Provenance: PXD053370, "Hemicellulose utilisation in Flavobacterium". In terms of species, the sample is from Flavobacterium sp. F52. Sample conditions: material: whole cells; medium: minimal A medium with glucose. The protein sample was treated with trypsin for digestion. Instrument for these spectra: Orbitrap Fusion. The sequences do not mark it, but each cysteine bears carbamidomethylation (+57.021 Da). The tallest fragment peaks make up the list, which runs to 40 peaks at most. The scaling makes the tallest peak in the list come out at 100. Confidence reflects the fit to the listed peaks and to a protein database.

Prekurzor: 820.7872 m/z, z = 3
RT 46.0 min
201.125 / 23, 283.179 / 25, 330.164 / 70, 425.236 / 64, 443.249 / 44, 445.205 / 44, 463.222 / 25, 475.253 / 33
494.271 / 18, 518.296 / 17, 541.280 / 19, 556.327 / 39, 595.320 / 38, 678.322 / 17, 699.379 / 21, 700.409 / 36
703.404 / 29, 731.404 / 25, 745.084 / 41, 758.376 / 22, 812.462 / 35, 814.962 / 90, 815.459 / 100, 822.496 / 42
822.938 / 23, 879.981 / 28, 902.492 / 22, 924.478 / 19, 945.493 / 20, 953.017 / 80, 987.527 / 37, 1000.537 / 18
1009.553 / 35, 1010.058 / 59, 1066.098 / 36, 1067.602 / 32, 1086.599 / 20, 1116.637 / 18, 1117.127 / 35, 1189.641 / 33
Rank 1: DLTLIFEPGKFLVSEAGHFLVK
Confidence in the match: probable
Other candidates: none in contention
Modified residues: none
Calculated mass: 2459.3464 Da
Precursor mass error: -2.7 ppm
Matched intensity: 59%
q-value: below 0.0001
Protein match: Diaminopimelate decarboxylase (lysA, A0ABY0LP54)
Neutral mass: 2459.340 Da
Order not shown by the fragments: D1-L2, P8-L12, S14-A16, G17-K22
Labelled peaks:
- 700.41: y6
- 987.53: y9
- 494.27: y9²⁺
- 1086.60: y10
- 814.96: y15²⁺
- 953.02: y17²⁺
- 1009.55: y18²⁺
- 1066.10: y19²⁺
- 1116.64: y20²⁺
- 330.16: b3
- 443.25: b4
- 556.33: b5
- 703.40: b6
- 1000.54: y18-H2O²⁺
- 425.24: b4-H2O
- 201.13: a2
- 283.18: internal-PGK
- 815.46: y15²⁺ isotope
- 1010.06: y18²⁺ isotope